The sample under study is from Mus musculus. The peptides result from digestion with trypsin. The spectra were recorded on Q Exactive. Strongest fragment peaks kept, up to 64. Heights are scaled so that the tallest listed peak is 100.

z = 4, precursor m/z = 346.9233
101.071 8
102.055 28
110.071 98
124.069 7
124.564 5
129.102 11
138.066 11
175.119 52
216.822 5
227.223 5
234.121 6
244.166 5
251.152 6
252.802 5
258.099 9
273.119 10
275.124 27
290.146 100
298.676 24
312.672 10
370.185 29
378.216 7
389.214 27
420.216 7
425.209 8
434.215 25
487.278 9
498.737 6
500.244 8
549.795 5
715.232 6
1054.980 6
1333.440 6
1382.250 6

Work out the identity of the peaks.
101.071 (immonium Q), 102.055 (immonium E), 110.071 (immonium H), 138.066 (b2 2+), 175.119 (y1), 251.152 (int. LH), 273.119 (y2-NH3), 275.124 (b2), 290.146 (y2), 312.672 (b5 2+), 370.185 (b6 2+), 389.214 (y3), 425.209 (b7-H2O 2+), 434.215 (b7 2+), 487.278 (b4), 498.737 (b8 2+), 500.244 (y4-H2O)

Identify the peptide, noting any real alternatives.
HHVLHDQEVDR, probability 0.99